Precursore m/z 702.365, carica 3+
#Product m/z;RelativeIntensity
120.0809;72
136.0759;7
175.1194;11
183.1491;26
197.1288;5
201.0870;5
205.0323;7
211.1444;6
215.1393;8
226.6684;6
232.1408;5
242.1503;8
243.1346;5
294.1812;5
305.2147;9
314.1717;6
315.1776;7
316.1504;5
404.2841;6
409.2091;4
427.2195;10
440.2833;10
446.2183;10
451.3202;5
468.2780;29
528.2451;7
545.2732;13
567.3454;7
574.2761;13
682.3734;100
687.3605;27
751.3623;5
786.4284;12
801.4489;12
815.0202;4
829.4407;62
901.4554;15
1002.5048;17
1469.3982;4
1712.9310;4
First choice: (tmtpro)-YVDFPITDVLQM(ox)MGR (55%) / (tmtpro)-YVDFPITDVLQMM(ox)GR (45%)
These differ only in where the modification sits.
Protein: Activating signal cointegrator 1 complex subunit 3 (ASCC3, Q8N3C0)
Residues: 1675-1689
Marked peaks, taking the likeliest candidate: 682.37 b3, 120.08 imm(F), 829.44 b4, 468.28 b1, 687.36 y6-CH4SO, 183.15 int(PI-CO), 1002.50 y9-CH4SO, 901.46 y8-CH4SO, 574.28 y5-CH4SO, 801.45 a4, 786.43 y7-CH4SO, 175.12 y1, 440.28 a1, 446.22 y4-CH4SO, 427.22 int(PITD), 305.21 tag ion, 215.14 int(IT), 242.15 int(LQ), 567.35 b2, 136.08 imm(Y), 211.14 int(PI), 316.15 int(TDV), 197.13 int(IT-H2O), 232.14 y2, 751.36 y6

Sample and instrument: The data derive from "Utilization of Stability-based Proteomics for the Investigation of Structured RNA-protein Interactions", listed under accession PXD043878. Species of origin: Homo sapiens. Recorded for this sample: strain: LNCaP; material: nuclear lysate. Protease for the digest: trypsin. The instrument in this experiment was Orbitrap Exploris 480; ions were fragmented by HCD.